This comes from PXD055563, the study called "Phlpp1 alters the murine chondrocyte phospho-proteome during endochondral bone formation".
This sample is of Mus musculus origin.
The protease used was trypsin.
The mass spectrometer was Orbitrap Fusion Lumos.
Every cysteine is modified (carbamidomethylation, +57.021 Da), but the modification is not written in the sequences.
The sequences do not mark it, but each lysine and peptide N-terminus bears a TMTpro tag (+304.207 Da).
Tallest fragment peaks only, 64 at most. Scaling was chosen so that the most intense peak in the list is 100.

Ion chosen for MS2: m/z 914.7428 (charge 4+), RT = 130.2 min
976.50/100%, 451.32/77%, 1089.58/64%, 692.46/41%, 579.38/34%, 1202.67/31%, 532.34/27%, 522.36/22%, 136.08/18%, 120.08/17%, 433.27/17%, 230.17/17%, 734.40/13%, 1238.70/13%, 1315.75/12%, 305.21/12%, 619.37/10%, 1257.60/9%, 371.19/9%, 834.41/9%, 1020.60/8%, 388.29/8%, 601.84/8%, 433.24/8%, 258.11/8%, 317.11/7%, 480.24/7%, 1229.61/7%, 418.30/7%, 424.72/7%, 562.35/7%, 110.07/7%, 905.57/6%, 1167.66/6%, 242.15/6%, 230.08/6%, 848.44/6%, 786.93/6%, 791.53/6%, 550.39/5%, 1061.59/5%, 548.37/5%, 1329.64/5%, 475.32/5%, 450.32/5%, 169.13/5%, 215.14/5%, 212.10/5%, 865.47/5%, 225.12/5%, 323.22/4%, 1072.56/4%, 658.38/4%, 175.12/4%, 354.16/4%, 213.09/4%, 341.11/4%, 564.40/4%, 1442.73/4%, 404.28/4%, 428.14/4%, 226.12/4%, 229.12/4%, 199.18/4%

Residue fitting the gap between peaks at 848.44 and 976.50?
Spacing 128.06 -> glutamine (Q), residue mass 128.06.

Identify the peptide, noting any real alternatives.
* QVSDNQLLLQELGSGDGVIM(+15.99)AFDNVLQK: very high

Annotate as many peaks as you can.
120.08 Imm-F
230.08 int DN
242.15 int QL
258.11 int QE
305.21 cleaved tag
317.11 int SDN
371.19 int LQE
433.27 b(1)
451.32 y(1)
532.34 b(2)
562.35 y(2)-NH3
579.38 y(2)
619.37 b(3)
692.46 y(3)
734.40 b(4)
791.53 y(4)
848.44 b(5)
905.57 y(5)
976.50 b(6)
1020.60 y(6)
1061.59 a(7)
1072.56 b(7)-NH3
1089.58 b(7)
1167.66 y(7)
1202.67 b(8)
1238.70 y(8)
1315.75 b(9)

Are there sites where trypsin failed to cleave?
The peptide contains none.

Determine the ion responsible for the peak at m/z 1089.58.
The annotation at m/z 1089.58 is b(7), which stands for the first 7 residues (QVSDNQL), charge 1+.

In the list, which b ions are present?
b1, b2, b3, b4, b5, b6, b7, b8 and b9.

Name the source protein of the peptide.
Utrophin (Utrn, E9Q6R7), residues 2371 to 2398.